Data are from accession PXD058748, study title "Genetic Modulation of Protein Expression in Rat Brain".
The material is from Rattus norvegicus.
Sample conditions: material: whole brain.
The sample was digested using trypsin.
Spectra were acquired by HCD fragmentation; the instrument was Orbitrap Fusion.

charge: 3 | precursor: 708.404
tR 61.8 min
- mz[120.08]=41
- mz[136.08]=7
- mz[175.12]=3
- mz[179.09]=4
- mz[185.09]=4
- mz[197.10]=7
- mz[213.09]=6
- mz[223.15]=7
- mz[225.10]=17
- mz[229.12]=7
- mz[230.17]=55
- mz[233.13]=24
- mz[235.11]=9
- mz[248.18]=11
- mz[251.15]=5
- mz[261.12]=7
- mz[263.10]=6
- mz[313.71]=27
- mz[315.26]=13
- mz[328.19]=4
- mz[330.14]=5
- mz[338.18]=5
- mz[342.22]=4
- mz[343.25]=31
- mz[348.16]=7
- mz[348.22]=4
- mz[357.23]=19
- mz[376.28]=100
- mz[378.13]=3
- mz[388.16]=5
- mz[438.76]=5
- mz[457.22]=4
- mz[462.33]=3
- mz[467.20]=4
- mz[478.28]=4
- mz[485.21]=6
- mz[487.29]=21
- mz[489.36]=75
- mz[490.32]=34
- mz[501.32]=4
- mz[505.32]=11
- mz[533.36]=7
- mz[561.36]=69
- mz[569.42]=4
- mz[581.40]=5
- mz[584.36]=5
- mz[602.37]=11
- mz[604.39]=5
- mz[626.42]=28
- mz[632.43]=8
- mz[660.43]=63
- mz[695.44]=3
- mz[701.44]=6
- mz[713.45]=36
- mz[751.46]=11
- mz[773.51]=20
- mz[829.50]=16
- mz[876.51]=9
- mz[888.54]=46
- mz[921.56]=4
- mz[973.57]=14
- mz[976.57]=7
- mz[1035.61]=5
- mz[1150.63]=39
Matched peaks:
- y1, 376.28
- y2, 489.36
- y3, 626.42
- y3^2+, 313.71
- y4, 713.45
- y4^2+, 357.23
- y5, 876.51
- y5^2+, 438.76
- y6, 973.57
- y6^2+, 487.29
- b1, 343.25
- b2, 490.32
- b3, 561.36
- b4, 660.43
- b5, 773.51
- b6, 888.54
- b7, 1035.61
- b8, 1150.63
- y4-H2O, 695.44
- y4-H2O^2+, 348.22
- y6-H2O^2+, 478.28
- a1, 315.26
- a2, 462.33
- a3, 533.36
- a4, 632.43
- DP-CO internal, 185.09
- SH-CO internal, 197.10
- DP internal, 213.09
- HI-CO internal, 223.15
- SH internal, 225.10
- LD internal, 229.12
- PY-CO internal, 233.13
- DF-CO internal, 235.11
- HI internal, 251.15
- PY internal, 261.12
- DF internal, 263.10
- VLD internal, 328.19
- PYS-H2O internal, 330.14
- SHI internal, 338.18
- PYS internal, 348.16
- DFD internal, 378.13
- YSH internal, 388.16
- PYSH internal, 485.21
- imm. F, 120.08
- imm. Y, 136.08
- tag ion, 230.17
Possible peptides:
  (+229.16)-LFAVLDFDPYSHIK(+229.16) [firm, 99%]
Mods: a TMT 6/10/11-plex tag on the N-terminus and a TMT 6/10/11-plex tag on K14
Molecular formula: C97[13C]8H157N19[15N]2O25
Theoretical neutral mass: 2122.1869 Da
Cleavages seen: 13 of 13
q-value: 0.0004
From protein: Sterile alpha motif domain containing 9 like (Samd9l, A0A8I6AKY8)
Residues: 434-447
Organism: Rattus norvegicus
Precursor neutral mass: 2122.190 Da
Order taken from the database: none